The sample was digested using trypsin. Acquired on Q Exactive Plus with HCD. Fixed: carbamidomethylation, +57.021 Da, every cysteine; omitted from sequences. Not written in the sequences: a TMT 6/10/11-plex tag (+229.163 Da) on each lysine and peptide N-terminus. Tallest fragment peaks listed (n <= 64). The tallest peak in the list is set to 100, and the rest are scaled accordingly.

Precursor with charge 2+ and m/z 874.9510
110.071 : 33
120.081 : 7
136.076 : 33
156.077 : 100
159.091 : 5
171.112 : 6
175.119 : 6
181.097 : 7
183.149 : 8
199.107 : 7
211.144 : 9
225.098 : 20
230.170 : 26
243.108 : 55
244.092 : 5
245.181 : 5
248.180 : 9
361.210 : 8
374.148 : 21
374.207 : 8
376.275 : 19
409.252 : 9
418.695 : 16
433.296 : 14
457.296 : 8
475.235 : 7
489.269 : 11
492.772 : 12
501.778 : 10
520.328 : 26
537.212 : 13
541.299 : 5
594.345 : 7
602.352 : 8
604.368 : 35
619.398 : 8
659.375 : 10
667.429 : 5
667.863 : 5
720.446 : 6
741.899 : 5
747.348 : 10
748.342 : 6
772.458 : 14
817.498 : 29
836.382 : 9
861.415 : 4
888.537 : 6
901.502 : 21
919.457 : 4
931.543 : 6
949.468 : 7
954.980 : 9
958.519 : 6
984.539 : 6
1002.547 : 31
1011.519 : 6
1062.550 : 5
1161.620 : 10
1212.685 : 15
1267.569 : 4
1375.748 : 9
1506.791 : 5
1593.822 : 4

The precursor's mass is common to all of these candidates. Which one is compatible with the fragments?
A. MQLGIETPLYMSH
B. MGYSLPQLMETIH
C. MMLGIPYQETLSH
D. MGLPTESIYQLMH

The answer is MQLGIETPLYMSH, option A.

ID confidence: near certain, 99%
Assigned peaks:
imm H 110.071
imm Y 136.076
y1 156.077
internal-LG 171.112
internal-TP-H2O 181.097
internal-PL-CO 183.149
internal-TP 199.107
internal-PL 211.144
y2-H2O 225.098
cleaved tag 230.170
y2 243.108
b1 361.210
y3 374.148
internal-PLY 374.207
b2 489.269
y4 537.212
b3 602.352
b4 659.375
y6 747.348
b5 772.458
b6 901.502
b7-H2O 984.539
b7 1002.547
b9 1212.685
b10 1375.748
b11 1506.791
b12 1593.822